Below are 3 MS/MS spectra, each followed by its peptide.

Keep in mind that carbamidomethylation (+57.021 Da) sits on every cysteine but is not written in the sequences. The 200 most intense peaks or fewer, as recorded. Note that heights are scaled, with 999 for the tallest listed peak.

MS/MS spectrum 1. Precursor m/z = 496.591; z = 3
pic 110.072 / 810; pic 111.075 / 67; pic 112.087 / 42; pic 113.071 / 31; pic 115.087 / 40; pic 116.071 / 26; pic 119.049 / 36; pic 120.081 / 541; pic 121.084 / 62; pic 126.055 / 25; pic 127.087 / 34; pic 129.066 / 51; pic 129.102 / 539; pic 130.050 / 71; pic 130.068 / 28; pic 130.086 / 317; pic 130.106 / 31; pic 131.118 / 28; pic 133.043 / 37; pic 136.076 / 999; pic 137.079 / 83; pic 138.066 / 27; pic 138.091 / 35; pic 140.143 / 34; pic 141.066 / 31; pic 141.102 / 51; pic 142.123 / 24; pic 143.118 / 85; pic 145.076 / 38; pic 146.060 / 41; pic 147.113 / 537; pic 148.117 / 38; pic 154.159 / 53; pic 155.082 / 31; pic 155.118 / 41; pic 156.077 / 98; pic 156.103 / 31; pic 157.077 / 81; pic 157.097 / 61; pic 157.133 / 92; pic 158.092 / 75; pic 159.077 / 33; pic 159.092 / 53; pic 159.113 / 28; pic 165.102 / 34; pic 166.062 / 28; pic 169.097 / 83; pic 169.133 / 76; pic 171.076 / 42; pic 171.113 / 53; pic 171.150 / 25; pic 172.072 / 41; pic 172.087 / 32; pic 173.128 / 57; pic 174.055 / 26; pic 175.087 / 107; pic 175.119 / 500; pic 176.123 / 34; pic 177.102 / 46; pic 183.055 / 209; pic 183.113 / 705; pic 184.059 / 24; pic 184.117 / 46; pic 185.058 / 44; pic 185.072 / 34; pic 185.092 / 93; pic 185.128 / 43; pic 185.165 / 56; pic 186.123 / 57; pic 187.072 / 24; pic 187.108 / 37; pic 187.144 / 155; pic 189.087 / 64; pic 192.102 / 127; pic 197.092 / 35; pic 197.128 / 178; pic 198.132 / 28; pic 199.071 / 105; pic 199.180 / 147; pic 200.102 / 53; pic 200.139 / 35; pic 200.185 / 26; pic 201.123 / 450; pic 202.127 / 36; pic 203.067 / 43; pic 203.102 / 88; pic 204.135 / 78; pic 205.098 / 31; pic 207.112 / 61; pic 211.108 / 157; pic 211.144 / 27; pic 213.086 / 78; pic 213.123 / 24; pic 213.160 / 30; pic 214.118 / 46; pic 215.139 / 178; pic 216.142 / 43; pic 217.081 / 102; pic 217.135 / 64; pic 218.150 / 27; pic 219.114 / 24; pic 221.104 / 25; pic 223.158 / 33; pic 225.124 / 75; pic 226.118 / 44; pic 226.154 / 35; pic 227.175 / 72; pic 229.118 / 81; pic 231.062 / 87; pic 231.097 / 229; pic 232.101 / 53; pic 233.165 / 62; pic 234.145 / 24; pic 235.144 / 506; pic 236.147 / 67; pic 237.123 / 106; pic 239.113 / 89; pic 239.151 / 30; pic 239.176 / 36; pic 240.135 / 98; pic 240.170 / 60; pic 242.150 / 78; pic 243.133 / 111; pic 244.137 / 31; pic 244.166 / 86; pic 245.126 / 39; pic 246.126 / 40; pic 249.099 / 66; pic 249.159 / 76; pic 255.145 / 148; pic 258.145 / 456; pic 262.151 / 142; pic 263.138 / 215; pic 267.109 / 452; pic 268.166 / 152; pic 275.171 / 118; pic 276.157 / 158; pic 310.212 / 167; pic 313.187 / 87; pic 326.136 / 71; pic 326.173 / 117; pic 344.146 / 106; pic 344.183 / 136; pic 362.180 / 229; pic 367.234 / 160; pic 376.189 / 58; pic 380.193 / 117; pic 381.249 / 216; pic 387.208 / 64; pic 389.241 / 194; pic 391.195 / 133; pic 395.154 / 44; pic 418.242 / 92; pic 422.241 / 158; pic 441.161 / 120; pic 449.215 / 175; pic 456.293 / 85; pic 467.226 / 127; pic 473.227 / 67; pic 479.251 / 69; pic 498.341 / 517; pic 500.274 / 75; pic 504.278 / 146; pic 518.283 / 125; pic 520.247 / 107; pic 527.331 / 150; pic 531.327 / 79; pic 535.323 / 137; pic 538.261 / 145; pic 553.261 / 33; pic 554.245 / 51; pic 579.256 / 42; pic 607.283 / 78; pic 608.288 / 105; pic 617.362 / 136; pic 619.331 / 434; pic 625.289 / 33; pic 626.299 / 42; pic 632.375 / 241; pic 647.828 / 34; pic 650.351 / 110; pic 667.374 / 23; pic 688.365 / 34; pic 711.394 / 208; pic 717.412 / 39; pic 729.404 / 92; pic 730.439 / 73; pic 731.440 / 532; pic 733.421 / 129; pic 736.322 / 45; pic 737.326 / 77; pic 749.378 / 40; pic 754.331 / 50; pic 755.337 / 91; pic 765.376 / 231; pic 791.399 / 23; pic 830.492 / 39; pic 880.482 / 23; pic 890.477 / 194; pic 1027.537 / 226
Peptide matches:
#1 HELSASEITELEK picked at isotope +2 90%
Peak labels:
147.11: y1
276.16: y2
389.24: y3
518.28: y4
619.33: y5
267.11: b2
380.19: b3
467.23: b4
538.26: b5
625.29: b6
754.33: b7
129.10: y1-H2O
130.09: y1-NH3
258.15: y2-H2O
500.27: y4-H2O
249.10: b2-H2O
362.18: b3-H2O
449.22: b4-H2O
520.25: b5-H2O
607.28: b6-H2O
736.32: b7-H2O
239.11: a2
326.17: internal EIT-H2O
344.18: internal EIT
473.23: internal EITE
110.07: imm(H)
111.08: imm(H) isotope
148.12: y1 isotope
608.29: b6-H2O isotope
737.33: b7-H2O isotope
755.34: b7 isotope

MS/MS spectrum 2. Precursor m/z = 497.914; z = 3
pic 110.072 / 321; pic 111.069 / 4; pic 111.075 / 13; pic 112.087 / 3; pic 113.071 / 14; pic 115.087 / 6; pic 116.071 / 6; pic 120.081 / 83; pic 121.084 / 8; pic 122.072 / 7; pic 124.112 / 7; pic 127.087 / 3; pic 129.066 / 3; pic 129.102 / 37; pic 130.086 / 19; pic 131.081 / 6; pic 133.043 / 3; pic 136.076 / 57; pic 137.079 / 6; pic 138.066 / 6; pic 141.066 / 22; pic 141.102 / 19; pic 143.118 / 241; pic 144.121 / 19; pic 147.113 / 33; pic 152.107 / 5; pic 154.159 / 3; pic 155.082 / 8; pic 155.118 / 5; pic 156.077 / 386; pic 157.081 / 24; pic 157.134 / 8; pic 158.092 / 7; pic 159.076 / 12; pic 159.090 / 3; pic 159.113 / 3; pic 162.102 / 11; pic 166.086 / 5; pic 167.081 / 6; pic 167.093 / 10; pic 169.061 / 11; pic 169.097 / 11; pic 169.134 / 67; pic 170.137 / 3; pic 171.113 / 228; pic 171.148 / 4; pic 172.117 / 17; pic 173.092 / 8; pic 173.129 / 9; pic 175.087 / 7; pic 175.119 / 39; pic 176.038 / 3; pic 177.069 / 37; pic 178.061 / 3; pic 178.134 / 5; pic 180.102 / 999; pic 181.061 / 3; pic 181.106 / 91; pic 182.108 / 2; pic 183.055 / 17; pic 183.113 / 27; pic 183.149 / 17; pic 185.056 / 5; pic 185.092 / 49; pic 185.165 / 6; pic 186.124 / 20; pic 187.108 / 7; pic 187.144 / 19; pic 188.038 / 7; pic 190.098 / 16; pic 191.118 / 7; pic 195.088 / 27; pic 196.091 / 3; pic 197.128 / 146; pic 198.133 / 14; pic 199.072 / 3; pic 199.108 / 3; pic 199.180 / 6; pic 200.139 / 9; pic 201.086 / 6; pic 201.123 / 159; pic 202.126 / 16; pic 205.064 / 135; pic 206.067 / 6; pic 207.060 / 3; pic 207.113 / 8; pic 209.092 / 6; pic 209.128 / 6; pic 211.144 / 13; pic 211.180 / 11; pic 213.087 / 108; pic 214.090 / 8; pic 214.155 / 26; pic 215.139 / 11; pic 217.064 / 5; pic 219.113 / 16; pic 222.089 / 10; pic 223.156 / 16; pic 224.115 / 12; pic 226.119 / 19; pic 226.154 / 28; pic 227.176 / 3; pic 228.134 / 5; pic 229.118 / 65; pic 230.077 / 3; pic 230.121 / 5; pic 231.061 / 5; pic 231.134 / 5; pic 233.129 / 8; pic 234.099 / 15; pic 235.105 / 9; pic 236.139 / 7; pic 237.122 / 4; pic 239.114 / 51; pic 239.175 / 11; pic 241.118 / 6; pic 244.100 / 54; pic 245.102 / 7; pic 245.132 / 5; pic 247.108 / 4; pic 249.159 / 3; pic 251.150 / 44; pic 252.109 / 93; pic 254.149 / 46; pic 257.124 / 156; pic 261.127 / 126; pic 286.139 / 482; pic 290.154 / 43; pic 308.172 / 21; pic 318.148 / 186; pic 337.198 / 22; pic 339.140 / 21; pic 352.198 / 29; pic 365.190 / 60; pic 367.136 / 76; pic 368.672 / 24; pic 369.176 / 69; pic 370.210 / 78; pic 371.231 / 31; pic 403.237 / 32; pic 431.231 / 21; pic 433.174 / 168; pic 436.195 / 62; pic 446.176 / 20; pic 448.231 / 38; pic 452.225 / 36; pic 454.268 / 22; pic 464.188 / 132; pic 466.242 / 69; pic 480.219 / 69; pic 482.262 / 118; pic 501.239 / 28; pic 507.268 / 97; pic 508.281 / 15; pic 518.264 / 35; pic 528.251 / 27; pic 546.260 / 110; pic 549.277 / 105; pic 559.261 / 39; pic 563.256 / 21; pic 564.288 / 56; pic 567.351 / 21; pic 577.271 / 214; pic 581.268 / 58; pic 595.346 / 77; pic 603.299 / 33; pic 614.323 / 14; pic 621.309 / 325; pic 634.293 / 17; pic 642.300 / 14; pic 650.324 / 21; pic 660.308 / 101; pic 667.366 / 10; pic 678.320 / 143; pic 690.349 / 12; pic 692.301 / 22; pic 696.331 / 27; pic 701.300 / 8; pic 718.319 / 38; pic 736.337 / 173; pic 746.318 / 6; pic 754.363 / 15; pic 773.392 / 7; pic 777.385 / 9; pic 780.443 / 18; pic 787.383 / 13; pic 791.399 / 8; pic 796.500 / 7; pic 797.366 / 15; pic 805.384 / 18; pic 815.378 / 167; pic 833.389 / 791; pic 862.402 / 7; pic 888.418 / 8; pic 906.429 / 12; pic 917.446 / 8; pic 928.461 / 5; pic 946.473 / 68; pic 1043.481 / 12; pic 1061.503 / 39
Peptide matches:
#1 IM[Oxidation]GLDLPDGGHLTH 99%
Peak labels:
156.08: y1
257.12: y2
129.07: y2++
370.21: y3
507.27: y4
564.29: y5
621.31: y6
736.34: y7
368.67: y7++
833.39: y8
946.47: y9
1061.50: y10
261.13: b2
318.15: b3
431.23: b4
546.26: b5
138.07: y1-H2O
239.11: y2-H2O
352.20: y3-H2O
245.13: y4-H2O++
603.30: y6-H2O
718.32: y7-H2O
815.38: y8-H2O
1043.48: y10-H2O
197.13: b2-CH4SO
254.15: b3-CH4SO
482.26: b5-CH4SO
528.25: b5-H2O
595.35: b6-CH4SO
233.13: a2
290.15: a3
403.24: a4
518.26: a5
230.08: internal DGG
252.11: internal GGH
286.14: internal GLD
308.17: internal GHL
365.19: internal GGHL
367.14: internal DGGH
433.17: internal M[Oxidation]GLD
464.19: internal PDGGH
577.27: internal PDGGHL
110.07: imm(H)
111.08: imm(H) isotope
157.08: y1 isotope
198.13: b2-CH4SO isotope

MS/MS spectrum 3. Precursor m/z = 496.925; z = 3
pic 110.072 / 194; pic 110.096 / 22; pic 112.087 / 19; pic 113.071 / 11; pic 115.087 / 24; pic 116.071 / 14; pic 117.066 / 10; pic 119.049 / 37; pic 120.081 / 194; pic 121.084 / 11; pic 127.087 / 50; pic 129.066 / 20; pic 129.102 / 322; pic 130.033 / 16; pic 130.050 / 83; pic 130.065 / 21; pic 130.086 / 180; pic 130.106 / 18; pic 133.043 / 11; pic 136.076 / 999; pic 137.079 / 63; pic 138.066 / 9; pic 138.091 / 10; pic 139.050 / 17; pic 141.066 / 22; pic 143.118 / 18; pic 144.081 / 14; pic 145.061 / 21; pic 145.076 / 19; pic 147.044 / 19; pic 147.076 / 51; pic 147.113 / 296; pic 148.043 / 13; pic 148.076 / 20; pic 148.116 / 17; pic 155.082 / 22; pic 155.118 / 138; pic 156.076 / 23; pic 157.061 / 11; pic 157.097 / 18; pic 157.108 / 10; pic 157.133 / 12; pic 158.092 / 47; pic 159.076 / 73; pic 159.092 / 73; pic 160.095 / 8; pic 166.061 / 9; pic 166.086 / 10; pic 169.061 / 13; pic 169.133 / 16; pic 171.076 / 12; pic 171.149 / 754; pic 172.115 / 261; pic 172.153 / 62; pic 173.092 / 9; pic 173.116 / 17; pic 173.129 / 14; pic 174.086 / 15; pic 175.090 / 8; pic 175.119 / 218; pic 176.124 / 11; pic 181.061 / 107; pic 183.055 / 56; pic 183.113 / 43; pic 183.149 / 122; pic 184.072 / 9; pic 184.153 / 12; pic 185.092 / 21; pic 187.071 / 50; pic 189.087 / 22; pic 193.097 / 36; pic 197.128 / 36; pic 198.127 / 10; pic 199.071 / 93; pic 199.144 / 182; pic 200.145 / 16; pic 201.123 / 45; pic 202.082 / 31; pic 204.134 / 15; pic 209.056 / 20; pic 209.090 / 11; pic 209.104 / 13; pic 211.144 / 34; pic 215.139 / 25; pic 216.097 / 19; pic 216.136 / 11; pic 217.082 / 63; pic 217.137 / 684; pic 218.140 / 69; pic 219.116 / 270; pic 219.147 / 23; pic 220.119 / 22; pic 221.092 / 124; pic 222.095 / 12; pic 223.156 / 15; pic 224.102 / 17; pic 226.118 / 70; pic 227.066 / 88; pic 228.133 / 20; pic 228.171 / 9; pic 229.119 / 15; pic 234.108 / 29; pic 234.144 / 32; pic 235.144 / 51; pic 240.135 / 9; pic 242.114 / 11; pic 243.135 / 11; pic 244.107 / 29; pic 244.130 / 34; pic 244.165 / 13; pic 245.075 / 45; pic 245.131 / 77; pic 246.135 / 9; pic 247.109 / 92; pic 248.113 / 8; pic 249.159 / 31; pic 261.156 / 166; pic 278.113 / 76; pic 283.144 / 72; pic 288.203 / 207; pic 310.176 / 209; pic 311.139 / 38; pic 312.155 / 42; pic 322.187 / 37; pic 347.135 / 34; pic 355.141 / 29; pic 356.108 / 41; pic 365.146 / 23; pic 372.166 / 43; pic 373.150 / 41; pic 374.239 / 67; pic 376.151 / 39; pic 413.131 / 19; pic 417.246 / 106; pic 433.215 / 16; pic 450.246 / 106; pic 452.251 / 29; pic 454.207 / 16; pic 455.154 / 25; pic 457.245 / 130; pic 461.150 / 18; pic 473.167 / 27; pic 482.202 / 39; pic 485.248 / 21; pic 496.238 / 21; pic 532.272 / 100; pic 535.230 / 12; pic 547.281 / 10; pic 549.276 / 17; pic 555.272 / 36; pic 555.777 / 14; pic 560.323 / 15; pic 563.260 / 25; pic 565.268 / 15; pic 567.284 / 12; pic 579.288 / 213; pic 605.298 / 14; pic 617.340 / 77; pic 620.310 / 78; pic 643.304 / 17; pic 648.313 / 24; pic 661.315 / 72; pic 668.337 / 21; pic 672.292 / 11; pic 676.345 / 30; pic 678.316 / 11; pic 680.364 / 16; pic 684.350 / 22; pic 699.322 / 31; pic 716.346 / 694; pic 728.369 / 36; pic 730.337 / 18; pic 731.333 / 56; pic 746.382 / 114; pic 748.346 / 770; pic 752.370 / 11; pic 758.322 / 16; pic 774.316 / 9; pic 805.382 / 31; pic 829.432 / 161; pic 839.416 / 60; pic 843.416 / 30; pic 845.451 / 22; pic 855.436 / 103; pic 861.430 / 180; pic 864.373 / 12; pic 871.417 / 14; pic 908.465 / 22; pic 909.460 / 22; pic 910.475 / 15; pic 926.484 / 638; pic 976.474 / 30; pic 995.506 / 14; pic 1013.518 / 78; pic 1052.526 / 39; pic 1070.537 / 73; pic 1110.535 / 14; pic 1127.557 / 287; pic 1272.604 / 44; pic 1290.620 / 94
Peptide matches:
#1 VVYGGSPIHEQFR 99%
Peak labels:
175.12: y1
322.19: y2
450.25: y3
579.29: y4
716.35: y5
829.43: y6
926.48: y7
1013.52: y8
1070.54: y9
1127.56: y10
1290.62: y11
199.14: b2
910.48: b9
157.11: y1-H2O
158.09: y1-NH3
433.22: y3-NH3
699.32: y5-NH3
908.47: y7-H2O
909.46: y7-NH3
995.51: y8-H2O
1052.53: y9-H2O
1110.54: y10-NH3
555.27: y10-H2O++
1272.60: y11-H2O
171.15: a2
117.07: internal GS-CO
145.06: internal GS
157.10: internal SP-CO
183.15: internal PI-CO
184.07: internal GGS-H2O
185.09: internal SP
193.10: internal YG-CO
202.08: internal GGS
211.14: internal PI
221.09: internal YG
224.10: internal GSP-H2O
242.11: internal GSP
278.11: internal YGG
365.15: internal YGGS
752.37: internal PIHEQF
110.07: imm(H)
112.09: imm(R-NH3)
120.08: imm(F)
136.08: imm(Y)
121.08: imm(F) isotope
137.08: imm(Y) isotope
172.15: a2 isotope
176.12: y1 isotope
184.15: internal PI-CO isotope
200.15: b2 isotope
222.10: internal YG isotope
555.78: y10-H2O++ isotope

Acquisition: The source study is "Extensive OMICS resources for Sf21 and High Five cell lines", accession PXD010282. The study covers Spodoptera frugiperda and Trichoplusia ni. Cell pellets lysed by sonication in RapiGest, reduced/alkylated, TCA precipitated, LysC/trypsin digested, HLB desalted, offline high-pH RP fractionation into 10 pooled fractions; nanoLC-MS/MS DDA HCD on Orbitrap Fusion Lumos. Experimental condition: strain: Sf21; material: cells; extract: tryptic peptides, high pH reversed-phase prefractionated; method: MaxQuant Andromeda peak list, HCD FTMS. The digest was prepared with trypsin. Processing: isotope clusters collapsed and converted to charge 1; other peaks left as measured.